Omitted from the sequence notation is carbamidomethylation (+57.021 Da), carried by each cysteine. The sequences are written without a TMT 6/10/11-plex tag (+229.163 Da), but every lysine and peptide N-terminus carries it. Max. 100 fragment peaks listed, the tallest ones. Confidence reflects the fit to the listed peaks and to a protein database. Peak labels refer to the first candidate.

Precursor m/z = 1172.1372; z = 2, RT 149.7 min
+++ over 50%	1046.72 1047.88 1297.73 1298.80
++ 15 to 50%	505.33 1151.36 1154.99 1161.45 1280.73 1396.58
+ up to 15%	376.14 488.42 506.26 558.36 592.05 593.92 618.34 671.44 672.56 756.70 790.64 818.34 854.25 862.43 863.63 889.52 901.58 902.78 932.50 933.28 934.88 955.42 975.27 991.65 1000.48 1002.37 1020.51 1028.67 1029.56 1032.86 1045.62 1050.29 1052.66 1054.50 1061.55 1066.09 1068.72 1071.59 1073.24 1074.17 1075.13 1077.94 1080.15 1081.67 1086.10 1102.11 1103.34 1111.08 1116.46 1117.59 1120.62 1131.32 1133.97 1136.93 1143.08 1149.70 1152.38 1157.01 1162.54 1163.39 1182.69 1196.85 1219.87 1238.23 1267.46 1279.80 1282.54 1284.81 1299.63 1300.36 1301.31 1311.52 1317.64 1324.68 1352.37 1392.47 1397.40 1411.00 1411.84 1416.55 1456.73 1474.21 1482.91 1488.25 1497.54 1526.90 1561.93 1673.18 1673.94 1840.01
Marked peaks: y7 1046.72 | y7 iso1 1047.88 | b9 1297.73 | y2 505.33 | b9-17 1280.73 | y8 1161.45 | b4 671.44 | b6 932.50 | b5 818.34 | y5 862.43 | y3 618.34 | b3 558.36 | y7-18 1028.67 | y1 376.14 | y8 iso1 1162.54 | a5 790.64 | b4 iso1 672.56 | y5 iso1 863.63 | y10 1411.84 | y9 1324.68 | a7 991.65 | b8 1182.69
Candidates:
* LSQLFNSYDPSPFLEK - fair
* ISQLFNSYDPSPFLEK - speculative
Mass alone cannot separate the I and L versions.
Precursor neutral mass: 2342.260 Da

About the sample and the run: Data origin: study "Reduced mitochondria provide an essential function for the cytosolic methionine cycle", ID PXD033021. The sample was obtained from Paratrimastix pyriformis. Digestion protease: trypsin. Acquisition: CID on Orbitrap Fusion. Fragment tolerance: 0.5 m/z.